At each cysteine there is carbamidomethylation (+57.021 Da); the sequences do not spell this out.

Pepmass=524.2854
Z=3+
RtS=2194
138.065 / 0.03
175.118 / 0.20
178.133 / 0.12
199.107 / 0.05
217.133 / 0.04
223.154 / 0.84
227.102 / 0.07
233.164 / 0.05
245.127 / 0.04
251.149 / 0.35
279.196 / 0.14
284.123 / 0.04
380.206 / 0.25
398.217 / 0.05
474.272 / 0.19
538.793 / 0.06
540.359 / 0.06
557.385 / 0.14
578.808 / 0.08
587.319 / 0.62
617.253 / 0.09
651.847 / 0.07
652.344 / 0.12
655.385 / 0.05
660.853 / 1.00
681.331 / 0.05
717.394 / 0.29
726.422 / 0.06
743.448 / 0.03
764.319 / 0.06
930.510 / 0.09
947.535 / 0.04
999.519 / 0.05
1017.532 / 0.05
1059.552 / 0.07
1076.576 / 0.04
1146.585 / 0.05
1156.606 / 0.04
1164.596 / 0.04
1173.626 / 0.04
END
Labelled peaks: 175.12 (y1), 199.11 (int. PE-CO), 217.13 (int. FP-CO), 223.15 (a2), 227.10 (int. PE), 245.13 (int. FP), 251.15 (b2), 279.20 (y4 2+), 284.12 (int. PEG), 380.21 (b3-H2O), 398.22 (b3), 474.27 (y8 2+), 538.79 (y9 2+), 540.36 (y4-NH3), 557.39 (y4), 578.81 (y10-NH3 2+), 587.32 (y10 2+), 617.25 (int. PEGFAD), 651.85 (y11-H2O 2+), 652.34 (y11-NH3 2+), 655.39 (y5-NH3), 660.85 (y11 2+), 681.33 (b6), 717.39 (y12 2+), 726.42 (y6-NH3), 743.45 (y6), 930.51 (y8-NH3), 947.54 (y8), 1059.55 (y9-NH3), 1076.58 (y9), 1156.61 (y10-NH3), 1173.63 (y10)
Suggested sequence: HIFPEGFADLLRR (99%)
Mods: none | Calculated mass: 1569.8416 Da | Precursor error: -4.6 ppm | Matched intensity: 92% | Cleavages seen: 9 of 12 | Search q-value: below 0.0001 | From protein: Nicotinate phosphoribosyltransferase (pncB, A5FH25) | Position in protein: 42-54 | Protein's organism: Flavobacterium johnsoniae | Neutral mass: 1569.834 Da | Order not shown by the fragments: A8-D9, L10-R12

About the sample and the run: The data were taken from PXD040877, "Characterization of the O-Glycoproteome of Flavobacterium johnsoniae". Sample: Flavobacterium johnsoniae UW101. Digestion: trypsin. The instrument was Orbitrap Fusion Lumos.